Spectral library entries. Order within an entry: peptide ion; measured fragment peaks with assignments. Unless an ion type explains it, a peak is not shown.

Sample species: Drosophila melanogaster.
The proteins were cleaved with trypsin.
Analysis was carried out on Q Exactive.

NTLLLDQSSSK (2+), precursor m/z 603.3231
101.070  10 (imm(Q))
129.103  34 (y1-H2O+)
130.087  9 (y1-NH3+)
147.113  18 (y1+)
188.103  27 (a2+)
198.088  16 (b2-H2O+)
216.097  42 (b2+)
311.170  15 (b3-H2O+)
329.181  28 (b3+)
408.214  9 (y4+)
536.268  13 (y5+)
651.297  57 (y6+)
764.380  93 (y7+)
877.458  100 (y8+)
990.545  13 (y9+)
Confidence: confident, 99%

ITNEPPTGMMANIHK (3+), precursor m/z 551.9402
102.055  4 (imm(E))
104.053  11 (imm(M))
110.071  49 (imm(H))
129.102  14 (y1-H2O+)
147.112  11 (y1+)
187.144  35 (a2+)
215.139  14 (b2+)
284.172  14 (y2+)
311.171  4 (b3-H2O+)
345.140  7 (internal-TNE)
582.337  7 (y5+)
589.793  9 (y11-H2O++)
598.797  66 (y11++)
713.373  8 (y6+)
762.354  100 (y14-NH3++)
844.424  4 (y7+)
1002.490  5 (y9+)
1099.546  18 (y10+)
1179.577  22 (y11-NH3+)
1196.579  4 (y11+)
Confidence: confident, 99%